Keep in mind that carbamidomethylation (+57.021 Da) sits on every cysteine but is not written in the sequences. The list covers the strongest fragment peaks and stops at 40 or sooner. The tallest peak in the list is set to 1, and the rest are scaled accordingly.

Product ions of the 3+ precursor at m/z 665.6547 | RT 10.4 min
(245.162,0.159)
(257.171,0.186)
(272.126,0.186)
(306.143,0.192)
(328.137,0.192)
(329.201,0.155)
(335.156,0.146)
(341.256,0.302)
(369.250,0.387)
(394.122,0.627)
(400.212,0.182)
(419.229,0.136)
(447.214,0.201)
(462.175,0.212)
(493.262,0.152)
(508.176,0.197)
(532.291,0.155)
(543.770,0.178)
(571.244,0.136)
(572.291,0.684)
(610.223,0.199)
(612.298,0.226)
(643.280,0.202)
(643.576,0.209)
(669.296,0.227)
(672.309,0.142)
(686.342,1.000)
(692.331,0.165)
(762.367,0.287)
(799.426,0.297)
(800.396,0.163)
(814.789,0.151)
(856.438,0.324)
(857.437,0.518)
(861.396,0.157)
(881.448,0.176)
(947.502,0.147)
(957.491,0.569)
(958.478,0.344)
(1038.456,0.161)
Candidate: AALIYDDFETGLNGWGPR
Assignment confidence: strong
Other contenders: -
Chemical formula: C91H131N23O28; Monoisotopic mass: 1993.9534 Da; Error: -5.6 ppm; Share of listed intensity explained: 49%; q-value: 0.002; Source protein: Beta-xylanase (Cthe_1838, A3DGI0); Protein positions: 33-50; Measured neutral mass: 1993.942 Da; Cleavage: one end was not made by the enzyme; Order taken from the database: A1-I4, Y5-D7, G14-R18
Fragment assignments: 572.291 [y5+], 686.342 [y6+], 799.426 [y7+], 400.212 [y7++], 856.438 [y8+], 957.491 [y9+], 543.770 [y10++], 369.250 [b4+], 762.367 [b7+], 335.156 [y6-NH3++], 861.396 [y15-H2O++], 341.256 [a4+], 394.122 [int. YDD]

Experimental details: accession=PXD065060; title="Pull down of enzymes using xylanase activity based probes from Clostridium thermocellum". This one is from Acetivibrio thermocellus DSM 2360. Sample conditions: strain: DSM 2360; material: secretome; medium: MTC medium with cellobiose. Enzymatic digestion was performed using trypsin. Data were collected on timsTOF HT.